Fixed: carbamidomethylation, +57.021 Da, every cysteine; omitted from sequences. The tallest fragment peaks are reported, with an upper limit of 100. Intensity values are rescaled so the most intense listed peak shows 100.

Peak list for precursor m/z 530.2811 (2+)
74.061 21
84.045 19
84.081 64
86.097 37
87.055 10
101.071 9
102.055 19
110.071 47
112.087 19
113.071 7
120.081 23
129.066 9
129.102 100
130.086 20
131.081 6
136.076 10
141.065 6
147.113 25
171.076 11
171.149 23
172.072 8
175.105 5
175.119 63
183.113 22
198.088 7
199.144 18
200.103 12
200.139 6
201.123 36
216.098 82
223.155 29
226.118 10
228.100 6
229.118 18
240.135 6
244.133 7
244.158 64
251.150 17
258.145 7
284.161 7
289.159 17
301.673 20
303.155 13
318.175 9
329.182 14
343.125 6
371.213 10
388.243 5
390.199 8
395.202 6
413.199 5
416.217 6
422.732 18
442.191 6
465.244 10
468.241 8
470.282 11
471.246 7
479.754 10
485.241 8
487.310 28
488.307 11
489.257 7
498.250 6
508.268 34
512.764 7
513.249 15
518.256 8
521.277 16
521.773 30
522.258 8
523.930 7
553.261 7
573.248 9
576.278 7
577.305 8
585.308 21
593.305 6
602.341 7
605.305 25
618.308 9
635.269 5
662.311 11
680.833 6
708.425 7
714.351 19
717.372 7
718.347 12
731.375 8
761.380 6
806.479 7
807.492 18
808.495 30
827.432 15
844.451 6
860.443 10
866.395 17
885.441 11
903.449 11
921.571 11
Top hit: TNLEDVGRR
Confidence: 99%
Next best: nothing close
Monoisotopic mass: 1058.5469 Da
Error: +0.7 ppm
Bond coverage: 7 of 8
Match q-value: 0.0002
Protein match: Elongation factor Ts, mitochondrial (TSFM, P43897)
Residues: 247-255
Taxon: Homo sapiens
Observed mass: 1058.548 Da
Residues the ladder does not order: G7-R8
Explained peaks: a1 = 74.061 | immonium E-H2O = 84.045 | immonium L/I = 86.097 | immonium N = 87.055 | immonium E = 102.055 | immonium R-NH3 = 112.087 | y1 = 175.119 | b2-H2O = 198.088 | b2 = 216.098 | y4++ = 244.158 | y5++ = 301.673 | b3 = 329.182 | y3-NH3 = 371.213 | y3 = 388.243 | y7++ = 422.732 | y4-NH3 = 470.282 | y8-NH3++ = 471.246 | y8++ = 479.754 | y4 = 487.310 | parent-H2O++ = 521.277 | parent-NH3++ = 521.773 | b5 = 573.248 | y5-NH3 = 585.308 | y5 = 602.341 | y6-NH3 = 714.351 | y6 = 731.375 | y7-NH3 = 827.432 | y7 = 844.451 | b8 = 885.441

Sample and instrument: Species in the dataset: Homo sapiens and Mus musculus. Protease used: trypsin. For these measurements the instrument was Q Exactive.